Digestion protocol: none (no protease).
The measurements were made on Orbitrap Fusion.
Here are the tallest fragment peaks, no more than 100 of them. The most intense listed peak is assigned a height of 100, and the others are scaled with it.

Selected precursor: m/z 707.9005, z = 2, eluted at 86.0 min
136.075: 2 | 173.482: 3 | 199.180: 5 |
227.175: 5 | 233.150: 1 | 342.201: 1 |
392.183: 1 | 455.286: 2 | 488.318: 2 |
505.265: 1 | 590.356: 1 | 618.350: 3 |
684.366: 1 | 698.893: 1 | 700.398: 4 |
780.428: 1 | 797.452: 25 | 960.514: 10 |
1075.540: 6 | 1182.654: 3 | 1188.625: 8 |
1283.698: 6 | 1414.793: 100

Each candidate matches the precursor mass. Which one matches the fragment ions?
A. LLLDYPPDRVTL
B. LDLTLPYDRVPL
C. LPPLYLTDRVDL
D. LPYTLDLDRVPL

A, LLLDYPPDRVTL.

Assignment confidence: very strong
Fragment matches: 136.075: Imm-Y, 199.180: a2, 227.175: b2, 233.150: y2, 342.201: internal LLD, 392.183: internal LDY, 455.286: b4, 488.318: y4, 505.265: internal LLDY, 590.356: a5, 618.350: b5, 698.893: prec-18^2, 700.398: y6, 780.428: y7-17, 797.452: y7, 960.514: y8, 1075.540: y9, 1182.654: b10, 1188.625: y10, 1283.698: b11, 1414.793: prec